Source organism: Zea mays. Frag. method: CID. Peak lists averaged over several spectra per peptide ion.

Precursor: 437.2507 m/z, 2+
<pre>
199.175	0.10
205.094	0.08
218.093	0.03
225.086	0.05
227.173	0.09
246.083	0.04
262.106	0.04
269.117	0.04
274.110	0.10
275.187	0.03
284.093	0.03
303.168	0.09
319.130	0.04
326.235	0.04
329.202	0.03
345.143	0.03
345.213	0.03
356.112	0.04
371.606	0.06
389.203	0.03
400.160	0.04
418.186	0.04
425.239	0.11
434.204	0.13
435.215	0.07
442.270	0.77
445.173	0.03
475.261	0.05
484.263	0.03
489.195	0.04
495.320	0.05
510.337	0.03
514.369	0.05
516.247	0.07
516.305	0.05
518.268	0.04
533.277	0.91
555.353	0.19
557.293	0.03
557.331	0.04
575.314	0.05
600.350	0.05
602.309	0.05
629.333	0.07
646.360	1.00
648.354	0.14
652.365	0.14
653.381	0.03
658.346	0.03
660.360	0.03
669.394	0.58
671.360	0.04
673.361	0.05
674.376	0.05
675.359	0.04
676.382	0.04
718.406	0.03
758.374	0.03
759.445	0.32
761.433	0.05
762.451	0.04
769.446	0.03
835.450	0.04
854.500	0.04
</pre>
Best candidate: GFNIPAVR - 99%
Chemical formula: C40H64N12O10
Calculated monoisotopic mass: 872.4868 Da
Residues whose order the peaks leave open: G1-F2, A6-R8
What each peak is:
442.270 y4
669.394 y6
555.353 y5
652.365 y6-NH3
425.239 y4-NH3
205.094 b2
319.130 b3
345.213 y3